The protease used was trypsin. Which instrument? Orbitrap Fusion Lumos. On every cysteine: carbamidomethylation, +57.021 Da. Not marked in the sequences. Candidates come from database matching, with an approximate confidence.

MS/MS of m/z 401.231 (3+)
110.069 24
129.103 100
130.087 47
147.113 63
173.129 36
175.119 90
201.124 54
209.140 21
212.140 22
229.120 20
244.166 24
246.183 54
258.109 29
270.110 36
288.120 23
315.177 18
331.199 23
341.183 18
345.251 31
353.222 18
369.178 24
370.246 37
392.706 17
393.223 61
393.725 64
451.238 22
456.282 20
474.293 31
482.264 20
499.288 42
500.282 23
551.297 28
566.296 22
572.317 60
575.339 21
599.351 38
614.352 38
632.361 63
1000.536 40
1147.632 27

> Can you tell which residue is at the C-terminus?
K = lysine.

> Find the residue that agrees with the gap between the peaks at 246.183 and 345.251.
The separation is 99.068, consistent with valine (V) at residue mass 99.068.

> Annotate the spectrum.
- 147.113: y(1)
- 246.183: y(2)
- 345.251: y(3)
- 173.129: y(3)^2+
- 474.293: y(4)
- 575.339: y(5)
- 632.361: y(6)
- 370.246: b(3)
- 499.288: b(4)
- 129.103: y(1)-H2O
- 130.087: y(1)-NH3
- 456.282: y(4)-H2O
- 614.352: y(6)-H2O
- 353.222: b(3)-NH3
- 482.264: b(4)-NH3
- 258.109: int(EAG)
- 270.110: int(GTE-H2O)
- 288.120: int(GTE)

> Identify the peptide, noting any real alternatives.
KIQEAGTEVVK
Confidence: 0.99

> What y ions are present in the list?
y1, y2, y3, y4, y5 and y6.

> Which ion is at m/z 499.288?
That peak, m/z 499.288, is b(4): the first 4 residues (KIQE), charge 1+.

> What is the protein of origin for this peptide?
Malate dehydrogenase (g.33269, A0A1B6GIT9, Cuerna arida), residues 242 to 252; the same sequence is also encoded elsewhere (other genes: 1).